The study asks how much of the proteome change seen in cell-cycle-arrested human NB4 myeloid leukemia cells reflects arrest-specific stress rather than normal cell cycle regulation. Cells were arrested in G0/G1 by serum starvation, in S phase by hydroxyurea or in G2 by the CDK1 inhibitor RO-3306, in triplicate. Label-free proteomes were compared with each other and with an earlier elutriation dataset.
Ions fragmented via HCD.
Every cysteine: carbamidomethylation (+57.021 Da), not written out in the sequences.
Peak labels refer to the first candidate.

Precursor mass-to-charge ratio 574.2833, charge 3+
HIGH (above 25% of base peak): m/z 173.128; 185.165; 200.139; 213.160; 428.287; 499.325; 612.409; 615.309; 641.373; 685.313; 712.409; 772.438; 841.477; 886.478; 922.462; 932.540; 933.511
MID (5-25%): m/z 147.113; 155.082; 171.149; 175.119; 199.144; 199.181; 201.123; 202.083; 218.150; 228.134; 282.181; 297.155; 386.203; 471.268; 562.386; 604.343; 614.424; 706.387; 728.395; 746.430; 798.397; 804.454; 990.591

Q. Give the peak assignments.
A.
  428.287 y4
  499.325 y5
  612.409 y6
  200.139 y2-18
  772.438 y7
  886.478 y8
  173.128 a2
  201.123 b2
  218.150 y2
  282.181 LAP internal
  147.113 y1
  297.155 b3-18
  386.203 b4

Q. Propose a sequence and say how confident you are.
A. ISNASCTTNCLAPLAK 99%